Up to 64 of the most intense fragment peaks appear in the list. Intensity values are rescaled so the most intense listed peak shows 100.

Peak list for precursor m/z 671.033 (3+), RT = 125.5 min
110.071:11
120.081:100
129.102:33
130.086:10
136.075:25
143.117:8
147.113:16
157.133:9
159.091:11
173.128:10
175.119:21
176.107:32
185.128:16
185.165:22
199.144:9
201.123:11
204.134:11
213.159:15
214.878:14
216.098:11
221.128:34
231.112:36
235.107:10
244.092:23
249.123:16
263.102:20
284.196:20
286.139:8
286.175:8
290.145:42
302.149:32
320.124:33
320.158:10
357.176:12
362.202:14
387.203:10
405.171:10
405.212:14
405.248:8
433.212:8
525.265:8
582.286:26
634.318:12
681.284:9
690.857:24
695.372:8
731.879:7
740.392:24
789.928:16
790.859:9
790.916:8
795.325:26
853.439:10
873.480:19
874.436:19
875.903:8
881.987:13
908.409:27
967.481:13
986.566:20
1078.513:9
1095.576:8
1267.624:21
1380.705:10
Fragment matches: 147.113 y1; 204.134 y2; 362.202 y4; 525.265 y5; 582.286 y6; 695.372 y7; 853.439 y9; 967.481 y10; 1095.576 y11; 1267.624 y13; 634.318 y13^2; 1380.705 y14; 690.857 y14^2; 740.392 y15^2; 789.928 y16^2; 881.987 y18^2; 249.123 b2; 320.158 b3; 129.102 y1-18; 130.086 y1-17; 731.879 y15-17^2; 873.480 y18-17^2; 231.112 b2-18; 302.149 b3-18; 221.128 a2; 157.133 internal AL-28; 185.128 internal AL; 185.165 internal LV-28; 199.144 internal VV; 213.159 internal LV; 216.098 internal GTG; 284.196 internal ALV; 286.139 internal IGD; 286.175 internal TAL; 120.081 imm(F); 136.075 imm(Y)
Proposed peptide: FTALVVIGDKNGTIGYGTGK
Confidence: almost certain, 99%
PTMs: none
Calculated mass: 2010.0786 Da
Share of listed intensity explained: 60%

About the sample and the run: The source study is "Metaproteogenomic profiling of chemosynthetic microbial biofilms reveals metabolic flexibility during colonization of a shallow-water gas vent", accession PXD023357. Experimental condition: organism: microbial mat metagenome (Epsilon- and Gammaproteobacteria); material: filamentous microbial biofilm; setting: shallow-water marine gas vent, about 3 m depth; extract: total protein, Laemmli buffer and urea, in-gel trypsin digest; method: label-free nanoLC-MS/MS, C18, Q Exactive HF, data-dependent acquisition. The peptides result from digestion with trypsin.